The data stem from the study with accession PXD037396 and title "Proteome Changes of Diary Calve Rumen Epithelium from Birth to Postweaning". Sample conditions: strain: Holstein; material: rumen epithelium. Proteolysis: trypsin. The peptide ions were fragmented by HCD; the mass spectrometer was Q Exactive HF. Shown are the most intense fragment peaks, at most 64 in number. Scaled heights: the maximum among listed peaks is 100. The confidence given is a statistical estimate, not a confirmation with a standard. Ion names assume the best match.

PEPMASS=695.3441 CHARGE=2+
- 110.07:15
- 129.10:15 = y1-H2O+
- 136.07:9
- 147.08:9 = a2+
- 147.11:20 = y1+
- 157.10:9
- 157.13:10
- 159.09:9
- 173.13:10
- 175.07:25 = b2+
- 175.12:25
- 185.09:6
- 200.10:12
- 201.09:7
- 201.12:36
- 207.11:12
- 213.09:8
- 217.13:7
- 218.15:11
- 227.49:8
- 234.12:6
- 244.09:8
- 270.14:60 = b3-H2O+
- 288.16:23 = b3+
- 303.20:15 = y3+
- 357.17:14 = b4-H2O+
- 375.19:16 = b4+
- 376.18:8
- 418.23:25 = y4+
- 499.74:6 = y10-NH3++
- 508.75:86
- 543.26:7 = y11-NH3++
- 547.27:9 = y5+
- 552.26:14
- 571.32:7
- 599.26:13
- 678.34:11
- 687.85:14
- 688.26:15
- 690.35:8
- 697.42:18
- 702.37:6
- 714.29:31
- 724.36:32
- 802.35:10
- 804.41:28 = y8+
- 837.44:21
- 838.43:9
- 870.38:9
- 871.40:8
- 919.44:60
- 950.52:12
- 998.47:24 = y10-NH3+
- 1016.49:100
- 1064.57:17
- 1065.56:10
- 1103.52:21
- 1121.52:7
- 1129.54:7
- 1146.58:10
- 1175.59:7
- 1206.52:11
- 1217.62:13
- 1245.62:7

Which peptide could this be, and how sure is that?
SSLSPNGSLEN(deam)GVK
Certainty: almost certain
Lower-ranked matches: none close

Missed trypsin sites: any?
Missed cleavages: none.

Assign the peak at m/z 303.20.
m/z 303.20 is labelled y3+, which refers to the last 3 residues (GVK), charge 1+.

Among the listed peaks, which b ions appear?
b2, b3 and b4.